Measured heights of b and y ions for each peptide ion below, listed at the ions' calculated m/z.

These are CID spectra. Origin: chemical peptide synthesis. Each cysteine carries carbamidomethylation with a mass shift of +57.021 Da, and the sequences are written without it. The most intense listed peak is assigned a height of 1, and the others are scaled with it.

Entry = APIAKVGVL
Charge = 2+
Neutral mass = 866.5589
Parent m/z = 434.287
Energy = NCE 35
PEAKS
> 132.102	0.02 (y1)
> 169.097	0.12 (b2)
> 282.181	0.10 (b3)
> 350.242	0.20 (y7 2+)
> 353.218	0.06 (b4)
> 368.739	0.04 (b8 2+)
> 387.260	0.02 (y4)
> 398.768	1.00 (y8 2+)
> 481.313	0.02 (b5)
> 515.355	0.12 (y5)
> 580.382	0.02 (b6)
> 586.392	0.43 (y6)
> 637.403	0.01 (b7)
> 699.476	0.42 (y7)
> 736.472	0.11 (b8)
> 796.529	0.01 (y8)

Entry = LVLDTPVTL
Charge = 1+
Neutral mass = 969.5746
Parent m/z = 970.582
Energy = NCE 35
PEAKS
> 429.271	0.81 (y4)
> 441.271	0.02 (b4)
> 530.318	0.16 (y5)
> 542.318	0.32 (b5)
> 639.371	0.07 (b6)
> 645.345	0.10 (y6)
> 738.440	0.65 (b7)
> 758.429	0.31 (y7)
> 839.487	1.00 (b8)
> 857.498	0.05 (y8)

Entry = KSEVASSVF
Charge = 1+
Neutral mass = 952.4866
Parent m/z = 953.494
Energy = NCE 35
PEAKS
> 345.177	0.02 (b3)
> 444.245	0.09 (b4)
> 515.282	0.09 (b5)
> 602.314	0.09 (b6)
> 609.324	0.01 (y6)
> 689.346	0.18 (b7)
> 788.415	1.00 (b8)
> 825.399	0.01 (y8)

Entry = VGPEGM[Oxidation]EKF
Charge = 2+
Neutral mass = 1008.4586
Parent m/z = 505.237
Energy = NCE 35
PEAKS
> 166.086	0.03 (y1)
> 294.181	0.02 (y2)
> 383.193	0.05 (b4)
> 422.697	0.04 (b8 2+)
> 423.224	0.02 (y3)
> 427.192	1.00 (y7 2+)
> 455.702	0.20 (y8 2+)
> 570.259	0.01 (y4)
> 627.281	0.09 (y5)
> 716.292	0.04 (b7)
> 756.323	0.02 (y6)
> 844.387	0.04 (b8)
> 853.376	0.05 (y7)
> 910.398	0.06 (y8)

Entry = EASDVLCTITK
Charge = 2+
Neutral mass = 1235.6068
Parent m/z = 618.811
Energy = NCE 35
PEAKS
> 201.087	0.02 (b2)
> 248.160	0.12 (y2)
> 288.119	0.04 (b3)
> 361.245	0.06 (y3)
> 403.146	0.06 (b4)
> 462.292	0.17 (y4)
> 502.214	0.15 (b5)
> 518.771	0.06 (y9 2+)
> 735.407	1.00 (y6)
> 775.329	0.03 (b7)
> 834.475	0.16 (y7)
> 949.502	0.10 (y8)
> 989.461	0.05 (b9)
> 1036.534	0.14 (y9)
> 1090.509	0.03 (b10)

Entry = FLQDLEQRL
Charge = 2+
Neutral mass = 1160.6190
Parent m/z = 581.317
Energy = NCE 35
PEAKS
> 261.160	0.28 (b2)
> 288.203	0.19 (y2)
> 389.218	0.25 (b3)
> 416.262	0.44 (y3)
> 451.241	0.76 (y7 2+)
> 504.245	0.20 (b4)
> 507.783	0.41 (y8 2+)
> 515.769	1.00 (b8 2+)
> 545.304	0.70 (y4)
> 617.329	0.23 (b5)
> 658.388	0.28 (y5)
> 746.372	0.17 (b6)
> 773.415	0.76 (y6)
> 874.430	0.08 (b7)
> 901.474	0.78 (y7)
> 1014.558	0.03 (y8)
> 1030.532	0.04 (b8)

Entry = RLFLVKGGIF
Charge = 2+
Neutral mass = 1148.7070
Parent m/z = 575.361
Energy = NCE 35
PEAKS
> 270.192	0.03 (b2)
> 279.170	0.04 (y2)
> 393.213	0.02 (y4)
> 407.769	0.03 (b7 2+)
> 417.261	0.08 (b3)
> 436.279	0.18 (b8 2+)
> 492.821	0.15 (b9 2+)
> 521.308	0.16 (y5)
> 530.345	0.27 (b4)
> 620.377	0.04 (y6)
> 629.413	1.00 (b5)
> 733.461	0.01 (y7)
> 757.508	0.36 (b6)
> 814.530	0.05 (b7)
> 871.551	0.08 (b8)
> 880.529	0.02 (y8)
> 984.635	0.03 (b9)
> 993.613	0.02 (y9)

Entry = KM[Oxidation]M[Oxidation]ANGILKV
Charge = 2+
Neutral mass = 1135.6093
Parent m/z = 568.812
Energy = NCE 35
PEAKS
> 246.181	0.26 (y2)
> 359.265	0.16 (y3)
> 472.349	0.05 (y4)
> 504.764	0.42 (y9 2+)
> 510.272	0.37 (b9 2+)
> 529.371	0.05 (y5)
> 714.451	0.21 (y7)
> 778.359	0.37 (b7)
> 861.486	0.11 (y8)
> 891.443	1.00 (b8)
> 1008.522	0.21 (y9)

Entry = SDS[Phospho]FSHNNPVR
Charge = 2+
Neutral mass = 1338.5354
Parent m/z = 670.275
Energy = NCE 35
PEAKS
> 203.066	0.01 (b2)
> 274.187	0.01 (y2)
> 368.696	0.15 (y6 2+)
> 370.065	0.08 (b3)
> 371.240	0.51 (y3)
> 412.212	0.06 (y7 2+)
> 428.137	0.01 (b7 2+)
> 485.283	1.00 (y4)
> 533.685	0.01 (b9 2+)
> 569.245	0.73 (y9 2+)
> 583.219	0.04 (b10 2+)
> 599.326	0.44 (y5)
> 604.165	0.29 (b5)
> 626.759	0.11 (y10 2+)
> 736.385	0.29 (y6)
> 741.224	0.05 (b6)
> 823.417	0.40 (y7)
> 855.267	0.12 (b7)
> 969.310	0.24 (b8)
> 970.485	0.49 (y8)
> 1137.484	0.01 (y9)
> 1165.431	0.12 (b10)

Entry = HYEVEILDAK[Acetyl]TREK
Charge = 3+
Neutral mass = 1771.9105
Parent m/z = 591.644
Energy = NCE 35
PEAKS
> 276.155	0.02 (y2)
> 301.130	0.16 (b2)
> 329.645	0.02 (b5 2+)
> 352.208	0.03 (y5 2+)
> 386.187	0.01 (b6 2+)
> 387.727	0.24 (y6 2+)
> 430.172	0.03 (b3)
> 432.257	0.03 (y3)
> 442.729	0.02 (b7 2+)
> 445.241	0.07 (y7 2+)
> 501.783	0.08 (y8 2+)
> 529.241	0.05 (b4)
> 533.304	0.18 (y4)
> 535.761	0.02 (b9 2+)
> 558.325	0.12 (y9 2+)
> 622.846	0.05 (y10 2+)
> 658.283	0.23 (b5)
> 671.338	0.01 (b11 2+)
> 672.380	0.15 (y11 2+)
> 703.410	0.12 (y5)
> 736.901	0.64 (y12 2+)
> 749.388	0.09 (b12 2+)
> 771.367	0.29 (b6)
> 774.447	0.15 (y6)
> 813.910	0.10 (b13 2+)
> 818.433	1.00 (y13 2+)
> 884.451	0.04 (b7)
> 889.474	0.22 (y7)
> 999.478	0.11 (b8)
> 1002.558	0.06 (y8)
> 1070.515	0.02 (b9)

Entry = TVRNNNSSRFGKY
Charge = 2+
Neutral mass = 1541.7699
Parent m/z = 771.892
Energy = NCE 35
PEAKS
> 357.224	0.02 (b3)
> 514.266	0.02 (y4)
> 515.263	0.05 (b9 2+)
> 585.310	0.01 (b5)
> 617.308	0.02 (b11 2+)
> 670.367	0.01 (y5)
> 671.834	0.02 (y11 2+)
> 681.355	1.00 (b12 2+)
> 699.353	0.02 (b6)
> 721.368	0.01 (y12 2+)
> 757.399	0.03 (y6)
> 844.431	0.02 (y7)
> 873.417	0.01 (b8)
> 958.474	0.02 (y8)
> 1072.517	0.02 (y9)
> 1186.560	0.05 (y10)

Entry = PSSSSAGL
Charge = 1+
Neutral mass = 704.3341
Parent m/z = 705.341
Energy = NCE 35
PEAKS
> 260.160	0.05 (y3)
> 272.124	0.08 (b3)
> 347.193	0.11 (y4)
> 359.156	0.27 (b4)
> 434.225	0.19 (y5)
> 446.188	0.42 (b5)
> 517.225	1.00 (b6)
> 521.257	0.47 (y6)
> 574.247	0.26 (b7)
> 608.289	0.12 (y7)